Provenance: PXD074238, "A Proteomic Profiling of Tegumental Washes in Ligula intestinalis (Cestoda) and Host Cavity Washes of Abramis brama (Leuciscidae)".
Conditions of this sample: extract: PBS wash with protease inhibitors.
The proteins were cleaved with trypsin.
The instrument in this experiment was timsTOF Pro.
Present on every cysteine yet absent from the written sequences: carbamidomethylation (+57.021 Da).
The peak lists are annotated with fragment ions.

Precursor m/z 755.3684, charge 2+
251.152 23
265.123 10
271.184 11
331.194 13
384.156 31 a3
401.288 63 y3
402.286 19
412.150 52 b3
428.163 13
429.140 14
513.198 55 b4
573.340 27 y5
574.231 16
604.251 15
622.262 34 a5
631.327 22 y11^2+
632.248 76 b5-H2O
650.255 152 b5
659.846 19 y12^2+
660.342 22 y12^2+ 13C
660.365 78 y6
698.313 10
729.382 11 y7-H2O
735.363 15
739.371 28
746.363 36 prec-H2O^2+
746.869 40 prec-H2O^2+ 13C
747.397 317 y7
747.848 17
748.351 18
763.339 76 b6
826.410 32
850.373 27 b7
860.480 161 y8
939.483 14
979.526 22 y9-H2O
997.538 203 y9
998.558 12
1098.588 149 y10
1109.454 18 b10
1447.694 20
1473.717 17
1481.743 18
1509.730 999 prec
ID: [Formyl]-YGYTHLSSGDLLR
Conf.: very likely, 90%
Other candidates: none
Precursor mass error: -2.5 ppm; Intensity explained: 89%; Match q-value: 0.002